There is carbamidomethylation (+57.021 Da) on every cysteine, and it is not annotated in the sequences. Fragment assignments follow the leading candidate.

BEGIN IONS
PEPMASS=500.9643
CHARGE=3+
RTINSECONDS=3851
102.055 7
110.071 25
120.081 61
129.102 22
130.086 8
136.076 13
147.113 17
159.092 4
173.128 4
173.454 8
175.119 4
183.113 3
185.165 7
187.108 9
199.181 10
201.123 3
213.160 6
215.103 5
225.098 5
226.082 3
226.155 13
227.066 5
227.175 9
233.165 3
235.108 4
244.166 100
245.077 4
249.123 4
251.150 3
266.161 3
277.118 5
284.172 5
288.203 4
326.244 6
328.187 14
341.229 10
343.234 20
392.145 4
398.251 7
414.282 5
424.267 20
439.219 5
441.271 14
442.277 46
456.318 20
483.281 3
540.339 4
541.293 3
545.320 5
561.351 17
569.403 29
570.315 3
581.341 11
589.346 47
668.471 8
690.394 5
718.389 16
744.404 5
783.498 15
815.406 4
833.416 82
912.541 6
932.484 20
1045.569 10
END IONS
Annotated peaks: y1 (147.113) | y2 (244.166) | y3 (343.234) | y4 (456.318) | y5 (569.403) | y6 (668.471) | y7 (783.498) | y8 (912.541) | b3 (341.229) | b4 (442.277) | b5 (589.346) | b6 (718.389) | b7 (833.416) | b8 (932.484) | b9 (1045.569) | y1-H2O (129.102) | y1-NH3 (130.086) | y2-H2O (226.155) | b4-H2O (424.267) | b7-H2O (815.406) | a4 (414.282) | a5 (561.351) | a6 (690.394) | internal-VL-CO (185.165) | internal-DV-CO (187.108) | internal-LL-CO (199.181) | internal-VL (213.160) | internal-DV (215.103) | internal-ED-H2O (227.066) | internal-LL (227.175) | internal-ED (245.077) | internal-TF (249.123) | internal-FE (277.118) | internal-VLL (326.244) | internal-DVL (328.187) | internal-FED (392.145) | internal-DVLL (441.271) | imm E (102.055) | imm F (120.081)
Putative peptide: RALTFEDVLLVPK (high)
Chemical formula: C70H117N17O19 | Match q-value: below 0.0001 | Measured neutral mass: 1499.871 Da | Stretches of unproven order: R1-L3

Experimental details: The study covers Sulfurospirillum multivorans and Sulfurospirillum cavolei NBRC 109482. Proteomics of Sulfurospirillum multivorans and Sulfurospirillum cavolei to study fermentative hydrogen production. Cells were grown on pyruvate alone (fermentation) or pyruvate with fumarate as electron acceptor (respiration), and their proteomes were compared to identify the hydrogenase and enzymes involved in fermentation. Proteins were subjected to digestion with trypsin. Instrument = Orbitrap Fusion; fragmentation = HCD.